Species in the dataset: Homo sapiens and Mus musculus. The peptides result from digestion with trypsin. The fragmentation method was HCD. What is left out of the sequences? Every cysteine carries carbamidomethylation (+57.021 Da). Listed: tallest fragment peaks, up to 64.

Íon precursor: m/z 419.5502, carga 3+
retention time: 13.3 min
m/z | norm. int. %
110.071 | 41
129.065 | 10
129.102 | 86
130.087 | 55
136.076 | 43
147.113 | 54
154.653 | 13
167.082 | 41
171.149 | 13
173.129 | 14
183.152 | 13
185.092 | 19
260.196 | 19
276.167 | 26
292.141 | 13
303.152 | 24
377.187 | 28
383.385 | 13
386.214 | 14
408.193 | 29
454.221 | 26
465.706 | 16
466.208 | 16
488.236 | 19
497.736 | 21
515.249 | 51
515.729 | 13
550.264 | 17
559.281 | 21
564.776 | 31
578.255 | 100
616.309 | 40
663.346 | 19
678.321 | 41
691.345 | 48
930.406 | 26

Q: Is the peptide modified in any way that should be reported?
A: No reportable modification.

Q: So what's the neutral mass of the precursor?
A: It is 1255.629 Da, since (m/z − 1.00728) × 3 gives that value.

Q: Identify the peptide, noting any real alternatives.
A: KVVDHYENPR (0.99)

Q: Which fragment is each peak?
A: 110.071 [immonium H], 136.076 [immonium Y], 386.214 [y3], 408.193 [y6++], 465.706 [y7++], 466.208 [y7++ isotope], 564.776 [y9++], 678.321 [y5], 930.406 [y7]

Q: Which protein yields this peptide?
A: Iron-sulfur cluster assembly enzyme ISCU (ISCU, Q9H1K1, Homo sapiens), residues 38 to 47; the same sequence is also encoded elsewhere (other genes: 1).